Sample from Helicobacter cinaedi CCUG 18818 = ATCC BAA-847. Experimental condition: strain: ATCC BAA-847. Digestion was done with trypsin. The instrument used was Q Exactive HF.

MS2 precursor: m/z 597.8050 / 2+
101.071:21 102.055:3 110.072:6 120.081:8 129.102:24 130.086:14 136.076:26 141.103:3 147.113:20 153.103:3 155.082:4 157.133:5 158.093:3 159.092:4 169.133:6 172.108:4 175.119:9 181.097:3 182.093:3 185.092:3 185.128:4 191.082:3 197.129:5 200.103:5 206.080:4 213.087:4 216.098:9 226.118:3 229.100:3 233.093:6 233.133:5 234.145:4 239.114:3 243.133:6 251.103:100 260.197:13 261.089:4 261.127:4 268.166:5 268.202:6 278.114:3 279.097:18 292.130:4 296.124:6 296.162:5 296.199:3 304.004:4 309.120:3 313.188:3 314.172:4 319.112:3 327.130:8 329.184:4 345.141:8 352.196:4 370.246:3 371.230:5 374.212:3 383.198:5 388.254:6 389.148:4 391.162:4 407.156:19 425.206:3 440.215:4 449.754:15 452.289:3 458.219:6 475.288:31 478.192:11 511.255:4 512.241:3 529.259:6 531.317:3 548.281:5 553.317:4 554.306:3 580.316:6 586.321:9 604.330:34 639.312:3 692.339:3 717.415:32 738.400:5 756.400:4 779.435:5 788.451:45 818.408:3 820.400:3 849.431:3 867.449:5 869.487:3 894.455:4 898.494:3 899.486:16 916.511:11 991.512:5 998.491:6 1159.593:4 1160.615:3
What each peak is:
101.071 immonium Q
102.055 immonium E
129.102 y(1)-H2O
130.086 y(1)-NH3
136.076 immonium Y
147.113 y(1)
157.133 internal AI-CO
172.108 internal QA-CO
185.128 internal AI
200.103 internal QA
216.098 internal SQ
243.133 internal IE
251.103 a(2)
260.197 y(2)
261.089 b(2)-H2O
279.097 b(2)
292.130 internal YQ
296.162 internal AIE-H2O
313.188 internal QAI
314.172 internal AIE
327.130 internal ESQ-H2O
329.184 internal SQL
345.141 internal ESQ
370.246 y(3)-H2O
371.230 y(3)-NH3
388.254 y(3)
389.148 b(3)-H2O
407.156 b(3)
449.754 y(8)-H2O++
475.288 y(4)
478.192 b(4)
586.321 y(5)-H2O
604.330 y(5)
717.415 y(6)
788.451 y(7)
898.494 y(8)-H2O
899.486 y(8)-NH3
916.511 y(8)
Best candidate: DYQAIESQLK
Estimated confidence: confident, 99%
Modifications: none | Formula: C52H83N13O19 | Calculated mass: 1193.5928 Da | Matched intensity: 69% | Cleavages seen: 8 of 9 | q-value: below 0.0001 | Neutral mass: 1193.595 Da